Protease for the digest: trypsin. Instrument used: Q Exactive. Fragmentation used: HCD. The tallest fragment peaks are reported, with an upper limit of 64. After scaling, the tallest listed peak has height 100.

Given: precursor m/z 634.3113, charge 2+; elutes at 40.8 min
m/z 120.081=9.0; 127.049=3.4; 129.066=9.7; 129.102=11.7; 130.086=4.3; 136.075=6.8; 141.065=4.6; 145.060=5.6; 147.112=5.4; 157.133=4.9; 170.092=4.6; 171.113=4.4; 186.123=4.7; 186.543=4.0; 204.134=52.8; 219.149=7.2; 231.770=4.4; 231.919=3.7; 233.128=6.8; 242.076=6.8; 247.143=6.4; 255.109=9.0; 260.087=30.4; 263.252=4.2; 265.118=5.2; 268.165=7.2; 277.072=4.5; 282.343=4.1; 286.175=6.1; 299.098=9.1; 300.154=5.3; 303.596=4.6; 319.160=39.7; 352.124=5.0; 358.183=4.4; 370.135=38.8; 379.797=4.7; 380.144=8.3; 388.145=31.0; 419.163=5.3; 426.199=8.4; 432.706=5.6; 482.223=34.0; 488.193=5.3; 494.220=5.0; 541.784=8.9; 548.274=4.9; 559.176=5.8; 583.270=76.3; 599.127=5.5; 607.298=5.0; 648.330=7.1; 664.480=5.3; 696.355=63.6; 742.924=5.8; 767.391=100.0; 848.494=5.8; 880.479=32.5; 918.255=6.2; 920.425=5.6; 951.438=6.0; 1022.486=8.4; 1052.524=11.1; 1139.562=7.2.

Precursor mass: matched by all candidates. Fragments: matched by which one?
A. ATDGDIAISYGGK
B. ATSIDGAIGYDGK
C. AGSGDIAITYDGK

AGSGDIAITYDGK, listed as C. b and y ion matches: 3 for A, 5 for B and 12 for C.

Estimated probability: 0.99
Identified fragments: 147.112: y1, 204.134: y2, 319.160: y3, 482.223: y4, 583.270: y5, 696.355: y6, 767.391: y7, 880.479: y8, 1052.524: y10, 1139.562: y11, 129.066: b2, 388.145: b5, 129.102: y1-H2O, 130.086: y1-NH3, 186.123: y2-H2O, 255.109: b4-H2O, 370.135: b5-H2O, 127.049: GS-H2O internal, 145.060: GS internal, 242.076: SGD-H2O internal, 260.087: SGD internal, 265.118: TY internal, 268.165: AIT-H2O internal, 286.175: AIT internal, 300.154: DIA internal, 380.144: TYD internal, 136.075: Y immonium